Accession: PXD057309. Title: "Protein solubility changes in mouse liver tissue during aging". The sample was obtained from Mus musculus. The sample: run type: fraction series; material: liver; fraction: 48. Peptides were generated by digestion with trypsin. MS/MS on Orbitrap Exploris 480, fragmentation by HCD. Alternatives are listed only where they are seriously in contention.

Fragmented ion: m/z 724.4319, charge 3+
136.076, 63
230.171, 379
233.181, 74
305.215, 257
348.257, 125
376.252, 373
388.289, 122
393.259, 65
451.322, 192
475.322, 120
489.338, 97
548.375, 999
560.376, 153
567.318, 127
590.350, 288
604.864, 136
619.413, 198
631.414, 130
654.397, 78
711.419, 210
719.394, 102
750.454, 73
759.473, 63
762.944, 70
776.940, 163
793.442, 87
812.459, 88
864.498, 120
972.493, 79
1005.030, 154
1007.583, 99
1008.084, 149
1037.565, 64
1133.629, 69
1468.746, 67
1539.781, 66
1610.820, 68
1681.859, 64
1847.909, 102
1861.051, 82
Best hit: (+304.21)-AVDEGK(+304.21)VNMAPK(+304.21), confident
Error: +6.3 ppm | Share of listed intensity explained: 59% | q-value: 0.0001 | Protein match: Transport and Golgi organization protein 1 homolog (Mia3, Q8BI84) | Protein positions: 1774-1785 | Organism: Mus musculus
Peaks accounted for:
- 305.215: intact tag
- 348.257: a1+
- 376.252: b1+
- 451.322: y1+
- 475.322: b2+
- 548.375: y2+
- 590.350: b3+
- 604.864: b6++
- 619.413: y3+
- 654.397: b7++
- 711.419: b8++
- 719.394: b4+
- 750.454: y4+
- 776.940: b9++
- 812.459: b10++
- 864.498: y5+